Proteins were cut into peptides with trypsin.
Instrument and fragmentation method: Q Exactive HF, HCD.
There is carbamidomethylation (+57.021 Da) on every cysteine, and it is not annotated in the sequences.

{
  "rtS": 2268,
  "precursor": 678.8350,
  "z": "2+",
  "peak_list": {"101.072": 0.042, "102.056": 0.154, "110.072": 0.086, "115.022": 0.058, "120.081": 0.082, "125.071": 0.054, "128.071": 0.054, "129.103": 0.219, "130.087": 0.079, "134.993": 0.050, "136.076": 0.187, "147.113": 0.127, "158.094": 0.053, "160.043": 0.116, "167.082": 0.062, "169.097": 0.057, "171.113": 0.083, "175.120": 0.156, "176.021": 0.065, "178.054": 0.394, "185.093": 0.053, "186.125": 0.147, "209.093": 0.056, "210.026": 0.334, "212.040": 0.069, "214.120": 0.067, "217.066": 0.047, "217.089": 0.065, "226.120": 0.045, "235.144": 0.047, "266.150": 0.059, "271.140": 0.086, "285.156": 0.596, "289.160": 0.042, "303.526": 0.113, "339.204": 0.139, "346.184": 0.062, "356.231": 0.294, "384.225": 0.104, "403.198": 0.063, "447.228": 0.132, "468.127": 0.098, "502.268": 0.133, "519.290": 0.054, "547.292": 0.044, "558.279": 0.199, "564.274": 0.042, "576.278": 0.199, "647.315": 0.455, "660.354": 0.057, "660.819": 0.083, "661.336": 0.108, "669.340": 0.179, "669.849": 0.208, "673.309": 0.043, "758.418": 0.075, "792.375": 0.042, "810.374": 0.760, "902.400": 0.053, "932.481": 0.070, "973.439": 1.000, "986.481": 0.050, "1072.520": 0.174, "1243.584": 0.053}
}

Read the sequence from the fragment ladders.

For the precursor at m/z 678.8350 in charge state 2+, the neutral mass is 1355.655 Da.

Stepping through the y ions from the C-terminus, beginning from water plus a proton (19.018):
y1 175.120: +156.102 = R
y ion 289.160: +114.040 = perhaps N, or G + G
y ion 346.184: +57.024 = G
y ion 447.228: +101.044 = T
y ion 576.278: +129.050 = E
y ion 647.315: +71.037 = A
y ion 810.374: +163.059 = Y
y ion 973.439: +163.065 = Y
y ion 1072.520: +99.081 = V
y ion 1243.584: +171.064 = a gap consistent with G + N
Gap from the last y ion to MH+: 113.08 = L/I

b ions read from the N-terminal end; the starting point is a proton (1.007):
b2 171.113: +170.106 = a gap consistent with A + V, or G + L/I
b3 285.156: +114.043 = N
b4 384.225: +99.069 = V
b5 547.292: +163.067 = Y

Given the precursor mass, the b ion at 171.113 and the y ion at 1243.584 break bonds that are 57.03 apart: G

Partial sequence: LGNVYYAETG[114.040 Da]R. Read L as L or I.

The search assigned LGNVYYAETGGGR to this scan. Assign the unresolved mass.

Gap 114.040 -> GG (114.043)
Peptide mass: 1355.647 Da (calculated).

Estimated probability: 0.99
Assignments: y1 175.120 | y3 289.160 | y4 346.184 | y5 447.228 | y6 576.278 | y7 647.315 | y8 810.374 | y9 973.439 | y10 1072.520 | y12 1243.584 | b2 171.113 | b3 285.156 | b4 384.225 | b5 547.292 | y1-NH3 158.094 | y8-H2O 792.375 | a4 356.231 | a5 519.290 | int. NV-CO 186.125 | int. NV 214.120 | int. GNV 271.140 | immonium E 102.056 | immonium Y 136.076